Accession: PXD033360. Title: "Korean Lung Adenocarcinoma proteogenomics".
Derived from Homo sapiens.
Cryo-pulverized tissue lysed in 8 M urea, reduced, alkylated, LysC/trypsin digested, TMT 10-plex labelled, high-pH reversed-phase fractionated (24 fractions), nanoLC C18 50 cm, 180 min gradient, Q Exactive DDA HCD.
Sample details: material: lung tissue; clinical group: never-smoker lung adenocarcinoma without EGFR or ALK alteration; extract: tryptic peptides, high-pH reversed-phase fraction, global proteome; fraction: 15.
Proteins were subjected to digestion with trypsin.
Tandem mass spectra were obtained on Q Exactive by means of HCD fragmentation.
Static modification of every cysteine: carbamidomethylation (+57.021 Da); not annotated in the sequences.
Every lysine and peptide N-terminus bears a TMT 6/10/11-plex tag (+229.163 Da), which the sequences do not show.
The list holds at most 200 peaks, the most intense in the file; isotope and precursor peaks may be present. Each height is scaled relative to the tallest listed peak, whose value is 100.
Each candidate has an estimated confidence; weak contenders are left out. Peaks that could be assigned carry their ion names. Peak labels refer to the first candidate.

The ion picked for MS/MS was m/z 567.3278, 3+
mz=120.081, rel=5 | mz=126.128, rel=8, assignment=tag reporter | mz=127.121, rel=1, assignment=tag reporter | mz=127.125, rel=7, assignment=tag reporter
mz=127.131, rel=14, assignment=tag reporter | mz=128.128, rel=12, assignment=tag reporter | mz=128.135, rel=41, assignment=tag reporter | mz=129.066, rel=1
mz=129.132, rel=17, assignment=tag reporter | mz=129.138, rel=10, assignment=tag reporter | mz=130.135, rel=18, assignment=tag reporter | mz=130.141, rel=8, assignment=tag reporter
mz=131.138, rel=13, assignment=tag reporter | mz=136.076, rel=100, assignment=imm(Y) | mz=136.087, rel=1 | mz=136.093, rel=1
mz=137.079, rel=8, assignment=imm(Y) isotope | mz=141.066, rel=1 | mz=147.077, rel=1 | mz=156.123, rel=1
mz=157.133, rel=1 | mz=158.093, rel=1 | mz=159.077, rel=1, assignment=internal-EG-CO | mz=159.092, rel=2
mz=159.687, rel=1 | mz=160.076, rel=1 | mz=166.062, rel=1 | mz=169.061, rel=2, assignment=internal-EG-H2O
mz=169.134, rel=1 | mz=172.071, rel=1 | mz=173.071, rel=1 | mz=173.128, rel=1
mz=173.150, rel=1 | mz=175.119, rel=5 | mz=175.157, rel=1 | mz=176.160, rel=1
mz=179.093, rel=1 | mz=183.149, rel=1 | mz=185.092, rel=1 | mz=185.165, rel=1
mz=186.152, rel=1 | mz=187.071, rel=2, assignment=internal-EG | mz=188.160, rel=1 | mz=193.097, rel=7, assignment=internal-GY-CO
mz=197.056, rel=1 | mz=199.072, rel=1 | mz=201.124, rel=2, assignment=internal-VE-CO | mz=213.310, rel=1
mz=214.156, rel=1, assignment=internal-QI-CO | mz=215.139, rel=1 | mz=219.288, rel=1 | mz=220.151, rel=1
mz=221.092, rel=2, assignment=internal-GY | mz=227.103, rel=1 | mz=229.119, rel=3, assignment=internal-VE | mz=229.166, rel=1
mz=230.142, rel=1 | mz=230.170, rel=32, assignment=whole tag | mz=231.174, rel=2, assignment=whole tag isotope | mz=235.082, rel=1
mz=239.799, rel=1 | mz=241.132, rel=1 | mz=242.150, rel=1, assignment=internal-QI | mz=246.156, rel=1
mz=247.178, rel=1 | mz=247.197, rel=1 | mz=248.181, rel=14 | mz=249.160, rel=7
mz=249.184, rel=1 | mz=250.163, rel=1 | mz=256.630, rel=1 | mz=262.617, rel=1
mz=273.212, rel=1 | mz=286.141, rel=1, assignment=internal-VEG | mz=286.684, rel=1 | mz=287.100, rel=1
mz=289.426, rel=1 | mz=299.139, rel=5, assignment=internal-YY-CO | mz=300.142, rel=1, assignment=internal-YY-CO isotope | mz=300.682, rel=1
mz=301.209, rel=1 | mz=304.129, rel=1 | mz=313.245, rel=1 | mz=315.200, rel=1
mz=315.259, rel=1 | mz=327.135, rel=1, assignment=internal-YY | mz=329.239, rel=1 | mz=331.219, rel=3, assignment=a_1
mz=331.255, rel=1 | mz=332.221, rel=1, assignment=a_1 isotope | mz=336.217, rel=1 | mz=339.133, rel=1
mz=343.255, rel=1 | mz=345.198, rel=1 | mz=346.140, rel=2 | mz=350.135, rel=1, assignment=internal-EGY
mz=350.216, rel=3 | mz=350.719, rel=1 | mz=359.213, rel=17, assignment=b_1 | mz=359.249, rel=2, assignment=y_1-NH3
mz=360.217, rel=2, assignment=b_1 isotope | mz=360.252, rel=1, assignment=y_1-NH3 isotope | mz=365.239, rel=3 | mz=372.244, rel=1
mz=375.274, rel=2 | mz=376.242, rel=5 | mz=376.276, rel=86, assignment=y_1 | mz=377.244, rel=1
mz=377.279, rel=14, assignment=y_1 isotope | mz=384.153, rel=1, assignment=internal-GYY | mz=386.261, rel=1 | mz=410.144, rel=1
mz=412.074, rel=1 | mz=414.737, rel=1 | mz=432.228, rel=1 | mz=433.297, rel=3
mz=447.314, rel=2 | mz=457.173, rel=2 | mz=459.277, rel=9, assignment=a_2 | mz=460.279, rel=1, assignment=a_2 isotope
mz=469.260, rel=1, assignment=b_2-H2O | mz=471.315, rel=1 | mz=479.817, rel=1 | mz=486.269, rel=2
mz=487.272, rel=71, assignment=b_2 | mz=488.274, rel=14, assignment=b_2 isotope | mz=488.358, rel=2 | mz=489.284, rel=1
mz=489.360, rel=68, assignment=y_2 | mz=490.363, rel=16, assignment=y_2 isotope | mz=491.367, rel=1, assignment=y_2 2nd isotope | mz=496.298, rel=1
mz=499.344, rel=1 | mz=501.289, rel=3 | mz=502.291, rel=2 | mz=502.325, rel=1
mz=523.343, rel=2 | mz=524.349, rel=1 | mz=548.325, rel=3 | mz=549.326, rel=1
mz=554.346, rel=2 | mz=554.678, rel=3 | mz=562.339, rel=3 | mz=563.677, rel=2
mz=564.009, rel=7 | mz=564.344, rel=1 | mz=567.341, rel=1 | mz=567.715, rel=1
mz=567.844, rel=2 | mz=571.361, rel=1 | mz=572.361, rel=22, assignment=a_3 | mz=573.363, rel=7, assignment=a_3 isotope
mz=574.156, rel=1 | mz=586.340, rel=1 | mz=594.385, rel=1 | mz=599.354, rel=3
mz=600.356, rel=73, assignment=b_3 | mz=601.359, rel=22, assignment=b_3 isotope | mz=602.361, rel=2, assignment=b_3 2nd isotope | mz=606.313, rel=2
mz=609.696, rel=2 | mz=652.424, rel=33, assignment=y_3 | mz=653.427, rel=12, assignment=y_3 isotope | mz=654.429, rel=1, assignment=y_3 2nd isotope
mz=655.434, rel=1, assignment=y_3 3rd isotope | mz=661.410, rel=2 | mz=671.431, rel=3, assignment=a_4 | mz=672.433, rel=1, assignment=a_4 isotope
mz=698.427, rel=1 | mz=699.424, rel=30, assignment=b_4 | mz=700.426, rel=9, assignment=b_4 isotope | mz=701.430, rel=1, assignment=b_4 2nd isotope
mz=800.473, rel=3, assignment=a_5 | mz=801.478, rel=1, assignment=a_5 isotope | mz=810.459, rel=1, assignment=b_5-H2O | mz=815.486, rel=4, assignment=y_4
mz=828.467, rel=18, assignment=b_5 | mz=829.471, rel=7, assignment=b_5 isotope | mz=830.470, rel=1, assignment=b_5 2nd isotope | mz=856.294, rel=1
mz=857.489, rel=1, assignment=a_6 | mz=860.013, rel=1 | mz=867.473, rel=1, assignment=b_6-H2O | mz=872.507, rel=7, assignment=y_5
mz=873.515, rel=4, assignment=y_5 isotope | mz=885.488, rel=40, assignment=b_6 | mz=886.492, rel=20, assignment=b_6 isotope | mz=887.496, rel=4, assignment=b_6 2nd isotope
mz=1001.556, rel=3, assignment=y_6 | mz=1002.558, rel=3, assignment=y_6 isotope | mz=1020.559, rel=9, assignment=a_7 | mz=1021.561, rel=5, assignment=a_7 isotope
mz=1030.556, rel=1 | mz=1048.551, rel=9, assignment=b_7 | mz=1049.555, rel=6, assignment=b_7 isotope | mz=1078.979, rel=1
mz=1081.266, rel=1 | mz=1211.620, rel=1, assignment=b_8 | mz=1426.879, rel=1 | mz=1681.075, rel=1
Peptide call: EQIVEGYYLK
Reliability: very high, 99%
Modifications: only the fixed ones
Elemental formula: C74[13C]8H128N14[15N]2O22
Mass error: +1.0 ppm
Intensity explained: 86%
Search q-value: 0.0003
Protein match: Ras GTPase-activating protein 1 (RASA1, P20936)
Residues: 429-438
Measured neutral mass: 1698.962 Da